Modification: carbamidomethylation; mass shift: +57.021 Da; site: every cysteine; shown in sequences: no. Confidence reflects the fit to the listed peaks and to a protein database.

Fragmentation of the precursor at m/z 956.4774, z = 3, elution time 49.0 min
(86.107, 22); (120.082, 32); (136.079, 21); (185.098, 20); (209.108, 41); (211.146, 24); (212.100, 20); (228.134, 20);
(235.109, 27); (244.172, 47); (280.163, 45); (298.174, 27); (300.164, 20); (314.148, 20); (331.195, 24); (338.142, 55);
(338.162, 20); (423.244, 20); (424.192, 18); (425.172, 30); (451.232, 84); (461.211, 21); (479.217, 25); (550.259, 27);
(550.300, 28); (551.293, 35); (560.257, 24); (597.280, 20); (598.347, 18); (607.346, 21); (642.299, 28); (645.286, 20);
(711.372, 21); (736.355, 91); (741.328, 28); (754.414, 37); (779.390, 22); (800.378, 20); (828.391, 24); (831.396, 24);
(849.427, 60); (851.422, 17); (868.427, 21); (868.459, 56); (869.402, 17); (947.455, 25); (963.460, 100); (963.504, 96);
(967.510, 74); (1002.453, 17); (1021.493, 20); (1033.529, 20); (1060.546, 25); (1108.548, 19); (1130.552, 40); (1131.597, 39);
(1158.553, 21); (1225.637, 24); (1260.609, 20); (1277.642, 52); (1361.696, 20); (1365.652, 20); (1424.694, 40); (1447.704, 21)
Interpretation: AHELVGEINPLNPSFFYANFYLSPK
How sure: 0.90
PTMs: none
Elemental formula: C137H195N31O37
Intensity explained: 29%
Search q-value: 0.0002
Protein: Phosphatidylserine decarboxylase proenzyme (psd, A0A496H1N2)
Residues: 102-126
Organism: Helicobacter pylori
Order not shown by the fragments: A1-E3, G6-E7, I8-N9, L11-A18, Y21-L22, S23-K25
Peak labels:
mz,ion
331.20,y3+
607.35,y5+
754.41,y6+
868.46,y7+
338.14,b3+
451.23,b4+
550.30,b5+
736.36,b7+
963.50,b9+
1060.55,b10+
851.42,y7-NH3+
1260.61,b22-NH3++
120.08,Imm-F

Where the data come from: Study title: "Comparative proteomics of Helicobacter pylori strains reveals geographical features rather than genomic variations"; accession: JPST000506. Conditions of this sample: organism: Helicobacter pylori. The peptides result from digestion with trypsin.